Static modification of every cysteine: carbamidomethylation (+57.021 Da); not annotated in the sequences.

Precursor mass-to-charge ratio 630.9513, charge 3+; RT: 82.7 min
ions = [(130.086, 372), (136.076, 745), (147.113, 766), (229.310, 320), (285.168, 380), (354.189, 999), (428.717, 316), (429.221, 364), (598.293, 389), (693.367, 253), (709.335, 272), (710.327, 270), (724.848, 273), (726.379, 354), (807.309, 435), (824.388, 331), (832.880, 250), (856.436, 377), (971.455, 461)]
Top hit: RQS[+79.9663]PEELDYGRFADK
Reliability: 99%
Lower-ranked matches: nothing close
PTMs: phosphorylation on S3; Error: +0.6 ppm; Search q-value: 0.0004; Observed mass: 1889.832 Da
Fragment assignments: 354.19 = b3-H3PO4, 147.11 = y1, 136.08 = immonium Y, 971.46 = y8, 807.31 = b6, 598.29 = p-H3PO4+++, 285.17 = b2, 856.44 = y7, 130.09 = y1-NH3, 428.72 = y7++, 709.34 = b6-H3PO4, 693.37 = y6

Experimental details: The sample is from Caenorhabditis elegans. Young adult worms sonicated in PTS buffer; biotinylated proteins enriched on streptavidin agarose; reduced, alkylated, trypsin digested, detergent removed, C18 desalted. Experimental condition: material: whole animals, neuronal proteins labelled by TurboID; genotype: pan-neuronal pkc-1(A160E) gain of function; pan-neuronal TurboID; time: young adult; extract: streptavidin-enriched proteins, phosphopeptides. Cleaved with trypsin. The peptide ions were fragmented by HCD; the mass spectrometer was Q Exactive HF.